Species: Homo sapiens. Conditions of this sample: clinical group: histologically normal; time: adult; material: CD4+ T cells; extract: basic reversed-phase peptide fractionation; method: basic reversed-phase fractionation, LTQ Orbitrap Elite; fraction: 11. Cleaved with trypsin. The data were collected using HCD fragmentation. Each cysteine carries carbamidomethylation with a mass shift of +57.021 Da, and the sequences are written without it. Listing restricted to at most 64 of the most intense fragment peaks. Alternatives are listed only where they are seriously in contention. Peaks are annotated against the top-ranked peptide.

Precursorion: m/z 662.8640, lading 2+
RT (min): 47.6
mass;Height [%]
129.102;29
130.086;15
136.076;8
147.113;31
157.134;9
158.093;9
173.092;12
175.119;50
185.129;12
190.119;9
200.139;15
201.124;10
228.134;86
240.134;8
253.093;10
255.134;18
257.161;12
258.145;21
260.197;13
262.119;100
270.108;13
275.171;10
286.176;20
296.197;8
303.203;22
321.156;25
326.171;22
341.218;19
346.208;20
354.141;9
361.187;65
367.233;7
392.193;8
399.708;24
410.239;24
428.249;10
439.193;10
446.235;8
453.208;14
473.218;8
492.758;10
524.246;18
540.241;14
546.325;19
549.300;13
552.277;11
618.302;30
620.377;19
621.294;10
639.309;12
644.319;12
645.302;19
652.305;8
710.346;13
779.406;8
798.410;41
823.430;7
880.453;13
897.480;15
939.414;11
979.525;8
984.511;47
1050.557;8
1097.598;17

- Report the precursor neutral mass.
  1323.713 Da. Working: subtract the proton mass 1.00728 from the m/z, then multiply by 2.

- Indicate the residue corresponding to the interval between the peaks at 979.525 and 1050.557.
  The step is 71.032; alanine (A) has residue mass 71.037 and matches it.

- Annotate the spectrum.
  147.113 (y1 +K); 275.171 (y2 +Q); 346.208 (y3 +A); 546.325 (y5 +TV); 798.410 (y7 +HD); 399.708 (y7²⁺); 897.480 (y8 +V); 984.511 (y9 +S); 492.758 (y9²⁺); 1097.598 (y10 +L); 549.300 (y10²⁺); 228.134 (b2 +[Carbamyl]-AL); 341.218 (b3 +L); 428.249 (b4 +S); 779.406 (b7 +VHD); 880.453 (b8 +T); 979.525 (b9 +V); 1050.557 (b10 +A); 129.102 (y1-H2O); 130.086 (y1-NH3); 257.161 (y2-H2O); 258.145 (y2-NH3); 644.319 (y6-NH3); 410.239 (b4-H2O); 200.139 (a2); 201.124 (int(LS)); 253.093 (int(HD)); 354.141 (int(HDT)); 439.193 (int(SVHD)); 453.208 (int(VHDT))

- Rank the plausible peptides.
    [Carbamyl]-ALLSVHDTVAQK | high, 99%

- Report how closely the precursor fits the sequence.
  Against the calculated m/z of 662.8646, the error is -0.9 ppm.